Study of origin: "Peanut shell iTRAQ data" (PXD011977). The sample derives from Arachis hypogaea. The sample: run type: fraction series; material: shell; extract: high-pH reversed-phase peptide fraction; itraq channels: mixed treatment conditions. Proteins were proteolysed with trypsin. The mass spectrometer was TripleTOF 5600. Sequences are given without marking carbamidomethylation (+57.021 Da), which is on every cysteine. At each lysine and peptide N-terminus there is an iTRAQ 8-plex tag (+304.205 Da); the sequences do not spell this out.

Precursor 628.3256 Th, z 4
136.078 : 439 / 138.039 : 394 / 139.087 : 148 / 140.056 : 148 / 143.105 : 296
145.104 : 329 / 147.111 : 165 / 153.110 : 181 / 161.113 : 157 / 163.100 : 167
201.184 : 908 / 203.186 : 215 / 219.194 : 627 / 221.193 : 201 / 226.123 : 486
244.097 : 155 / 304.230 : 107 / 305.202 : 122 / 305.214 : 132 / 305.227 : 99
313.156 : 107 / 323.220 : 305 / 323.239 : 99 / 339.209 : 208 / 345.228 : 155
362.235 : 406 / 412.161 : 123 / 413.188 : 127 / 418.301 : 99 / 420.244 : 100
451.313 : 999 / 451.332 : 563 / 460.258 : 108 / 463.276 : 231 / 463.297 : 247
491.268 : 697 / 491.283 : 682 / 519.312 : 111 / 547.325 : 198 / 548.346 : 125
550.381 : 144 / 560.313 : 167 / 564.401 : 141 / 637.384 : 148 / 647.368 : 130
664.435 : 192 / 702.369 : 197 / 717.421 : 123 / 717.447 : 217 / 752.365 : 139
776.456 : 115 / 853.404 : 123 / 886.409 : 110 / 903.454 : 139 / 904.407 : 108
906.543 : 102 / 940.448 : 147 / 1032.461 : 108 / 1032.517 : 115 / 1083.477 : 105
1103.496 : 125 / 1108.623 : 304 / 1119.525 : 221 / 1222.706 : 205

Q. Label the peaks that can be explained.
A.
y(1): 451.313
y(2): 550.381
y(3): 664.435
y(5): 906.543
b(1): 362.235
b(2): 491.283
b(4): 702.369
b(6): 903.454
b(8): 1119.525
y(4)-NH3: 776.456
b(6)-NH3: 886.409
a(2): 463.276
tag ion: 305.214

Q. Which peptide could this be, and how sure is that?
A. GEPNSNESPQLFLENVK - 99%

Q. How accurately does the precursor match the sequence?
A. Referenced to the computed m/z of 628.3391, the error is -21.5 ppm.

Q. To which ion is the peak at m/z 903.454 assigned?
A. The ion observed at m/z 903.454 is b(6). It represents the first 6 residues (GEPNSN), charge 1+.

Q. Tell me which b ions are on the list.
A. b1, b2, b4, b6 and b8.

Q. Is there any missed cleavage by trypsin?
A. No site was missed.